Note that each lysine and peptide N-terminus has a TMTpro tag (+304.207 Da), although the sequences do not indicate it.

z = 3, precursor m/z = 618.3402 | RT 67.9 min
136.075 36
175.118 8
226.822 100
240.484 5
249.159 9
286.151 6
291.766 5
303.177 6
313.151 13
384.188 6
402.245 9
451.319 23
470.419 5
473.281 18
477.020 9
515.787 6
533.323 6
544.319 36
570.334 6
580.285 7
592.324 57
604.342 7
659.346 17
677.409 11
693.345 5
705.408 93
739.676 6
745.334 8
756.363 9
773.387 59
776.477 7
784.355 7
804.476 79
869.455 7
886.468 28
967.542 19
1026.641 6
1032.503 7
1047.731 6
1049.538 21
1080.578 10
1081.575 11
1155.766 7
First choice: TGELVYLNDAAVQR
Confidence: 0.99
Molecular formula: C75[13C]7H134N20[15N]2O26
Calculated monoisotopic mass: 1852.0015 Da
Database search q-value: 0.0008
Protein match: Putative pseudouridylate synthase (Bd3264, Q6MIA3)
Position in protein: 204-217
Species: Bdellovibrio bacteriovorus
Precursor neutral mass: 1851.999 Da
Peak annotations:
ion	m/z
immonium Y	136.075
y1	175.118
y2-NH3	286.151
y2	303.177
y3	402.245
y4	473.281
y5	544.319
b3	592.324
y6	659.346
a4	677.409
b4	705.408
y7-NH3	756.363
y7	773.387
a5	776.477
b5	804.476
y8	886.468
b6	967.542
y9-NH3	1032.503
y9	1049.538

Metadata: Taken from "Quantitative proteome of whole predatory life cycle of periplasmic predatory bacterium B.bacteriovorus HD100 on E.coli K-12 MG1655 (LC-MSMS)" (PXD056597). Source organism: Bdellovibrio bacteriovorus HD100. Experimental condition: strain: HD100 and K-12 MG1655; material: cell pellet; genotype: wild type; medium: Ca/HEPES buffer. The digest was prepared with trypsin. The spectra were recorded on Orbitrap Fusion Lumos.